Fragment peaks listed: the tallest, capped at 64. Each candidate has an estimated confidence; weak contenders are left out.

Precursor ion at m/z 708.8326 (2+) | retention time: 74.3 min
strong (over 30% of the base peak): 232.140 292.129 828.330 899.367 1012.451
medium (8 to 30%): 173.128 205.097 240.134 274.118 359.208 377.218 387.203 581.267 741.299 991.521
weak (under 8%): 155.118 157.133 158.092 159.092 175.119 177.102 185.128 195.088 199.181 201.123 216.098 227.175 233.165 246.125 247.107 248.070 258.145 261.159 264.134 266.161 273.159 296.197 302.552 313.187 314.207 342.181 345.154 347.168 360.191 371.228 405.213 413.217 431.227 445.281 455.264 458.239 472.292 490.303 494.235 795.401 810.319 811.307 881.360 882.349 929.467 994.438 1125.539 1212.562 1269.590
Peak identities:
internal-LA-CO 157.13
y_1-NH3 158.09
internal-SL-CO 173.13
y_1 175.12
a_2 177.10
internal-LA 185.13
internal-LL-CO 199.18
internal-SL 201.12
b_2 205.10
internal-LL 227.18
y_2 232.14
internal-GSL-H2O 240.13
internal-SC[Carbamidomethyl] 248.07
internal-GSL 258.15
a_3 264.13
b_3-H2O 274.12
b_3 292.13
internal-SLL-H2O 296.20
internal-SLL 314.21
y_3 347.17
internal-GSLL 371.23
a_4 377.22
b_4-H2O 387.20
b_4 405.21
y_4 494.24
y_5 581.27
y_6 741.30
y_7-H2O 810.32
y_7-NH3 811.31
y_7 828.33
y_8-H2O 881.36
y_8-NH3 882.35
y_8 899.37
y_9-H2O 994.44
y_9 1012.45
y_10 1125.54
y_11 1212.56
y_12 1269.59
Peptide candidates:
#1 FGSLLASC[Carbamidomethyl]SFDGR	99%
Formula: C61H93N17O20S | Monoisotopic mass: 1415.6503 Da | Precursor error: +0.2 ppm | Cleavages seen: 12 of 12 | Protein's organism: Cajanus cajan | Measured neutral mass: 1415.651 Da | Order taken from the database: none

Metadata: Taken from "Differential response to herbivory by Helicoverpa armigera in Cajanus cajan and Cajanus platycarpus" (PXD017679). Source organism: Cajanus cajan. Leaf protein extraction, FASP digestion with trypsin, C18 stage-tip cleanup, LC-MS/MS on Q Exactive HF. Sample details: material: leaf. Proteolysis: trypsin. Instrument | Q Exactive HF.